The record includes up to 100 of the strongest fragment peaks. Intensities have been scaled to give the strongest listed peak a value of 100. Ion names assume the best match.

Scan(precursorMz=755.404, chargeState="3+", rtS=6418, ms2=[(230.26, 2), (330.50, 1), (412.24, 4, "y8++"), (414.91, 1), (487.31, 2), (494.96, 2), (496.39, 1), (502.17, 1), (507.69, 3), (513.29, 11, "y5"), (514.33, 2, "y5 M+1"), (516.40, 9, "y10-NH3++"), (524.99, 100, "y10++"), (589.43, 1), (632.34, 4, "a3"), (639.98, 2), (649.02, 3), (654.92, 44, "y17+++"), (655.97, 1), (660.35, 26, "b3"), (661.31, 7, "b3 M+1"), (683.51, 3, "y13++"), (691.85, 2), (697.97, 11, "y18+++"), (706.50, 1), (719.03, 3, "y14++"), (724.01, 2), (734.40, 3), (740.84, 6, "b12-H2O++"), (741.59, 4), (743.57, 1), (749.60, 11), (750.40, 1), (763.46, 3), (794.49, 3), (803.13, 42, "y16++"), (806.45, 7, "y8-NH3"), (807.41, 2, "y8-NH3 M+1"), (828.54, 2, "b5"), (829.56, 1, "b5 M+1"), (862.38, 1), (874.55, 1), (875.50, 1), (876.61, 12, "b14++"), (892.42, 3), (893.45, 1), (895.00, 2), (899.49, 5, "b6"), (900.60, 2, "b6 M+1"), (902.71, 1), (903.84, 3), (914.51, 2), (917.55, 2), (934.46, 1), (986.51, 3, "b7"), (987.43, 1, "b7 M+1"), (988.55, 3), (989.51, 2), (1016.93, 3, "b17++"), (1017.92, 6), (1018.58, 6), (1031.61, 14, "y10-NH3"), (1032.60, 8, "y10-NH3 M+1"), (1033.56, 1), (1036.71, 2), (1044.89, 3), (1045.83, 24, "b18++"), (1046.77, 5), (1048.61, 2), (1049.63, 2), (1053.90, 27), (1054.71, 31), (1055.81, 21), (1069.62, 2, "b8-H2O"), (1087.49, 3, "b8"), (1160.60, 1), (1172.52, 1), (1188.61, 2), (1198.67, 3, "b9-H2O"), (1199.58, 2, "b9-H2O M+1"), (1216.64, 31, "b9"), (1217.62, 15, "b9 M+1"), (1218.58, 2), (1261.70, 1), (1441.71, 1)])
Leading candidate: [Acetyl]-MEK[TMT6plex]PAASTEPQGPRPALGR [99%]
Molecular formula: C94[13C]4H163N28[15N]O30S | Intensity explained: 69% | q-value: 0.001 | Source protein: StAR-related lipid transfer domain containing 10 (Stard10, Q5BJN1) | Neutral mass: 2263.190 Da

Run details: Species of origin: Rattus norvegicus. The sample: strain: Han Wistar (RjHan:WI); time: 12 weeks on diet; diet: CDAA and CSAA animals mixed in one TMT plex. Protease used: trypsin. MS2 spectra: CID, acquired on Orbitrap Fusion Lumos. Fragment masses are of low resolution, good to about 0.5 m/z.